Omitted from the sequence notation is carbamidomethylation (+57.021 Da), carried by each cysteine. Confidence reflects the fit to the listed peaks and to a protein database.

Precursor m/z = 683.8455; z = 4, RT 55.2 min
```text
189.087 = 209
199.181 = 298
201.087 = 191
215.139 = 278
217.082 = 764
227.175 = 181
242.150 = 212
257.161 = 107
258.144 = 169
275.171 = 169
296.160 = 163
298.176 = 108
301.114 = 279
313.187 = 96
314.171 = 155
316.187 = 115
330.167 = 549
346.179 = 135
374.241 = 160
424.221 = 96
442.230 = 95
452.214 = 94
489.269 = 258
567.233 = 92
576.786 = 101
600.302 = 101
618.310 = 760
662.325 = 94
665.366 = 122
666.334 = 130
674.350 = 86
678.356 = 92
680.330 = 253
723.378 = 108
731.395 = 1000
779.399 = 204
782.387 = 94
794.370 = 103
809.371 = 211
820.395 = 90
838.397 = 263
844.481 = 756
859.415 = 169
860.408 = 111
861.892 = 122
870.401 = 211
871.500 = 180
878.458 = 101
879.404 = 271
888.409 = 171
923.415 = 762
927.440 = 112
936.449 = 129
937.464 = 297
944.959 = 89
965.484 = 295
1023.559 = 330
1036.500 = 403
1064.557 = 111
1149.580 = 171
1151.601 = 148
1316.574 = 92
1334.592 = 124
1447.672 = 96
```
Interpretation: EAIQPKDDKNTMTDSTILLEDVQK
Estimated probability: 90%
Modified residues: none
Elemental formula: C115H194N30O44S
Calculated mass: 2731.3586 Da
Mass error: -2.1 ppm
Share of listed intensity explained: 33%
Backbone bonds with an ion: 11 of 23
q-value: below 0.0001
Measured neutral mass: 2731.353 Da
Stretches of unproven order: E1-A2, P5-D14, S15-T16, Q23-K24
Ions assigned: y6 731.395, y5 618.310, y7 844.481, y4 489.269, b2 201.087, b16^2 888.409, y2 275.171, y2-NH3 258.144, b3-H2O 296.160, y3 374.241, b3 314.171, y2-H2O 257.161, b14^2 794.370, y5-H2O 600.302, b4-H2O 424.221, AIQ internal 313.187, b4 442.230, b17^2 944.959

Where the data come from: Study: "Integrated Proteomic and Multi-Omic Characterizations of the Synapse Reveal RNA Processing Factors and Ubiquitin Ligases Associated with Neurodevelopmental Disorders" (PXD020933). Species in the dataset: Homo sapiens and Mus musculus. Experimental condition: strain: hiPSC-derived induced neurons; material: induced neurons; time: 3 weeks; extract: postsynaptic density fraction. Protein cleavage by trypsin. These are HCD spectra acquired on Q Exactive.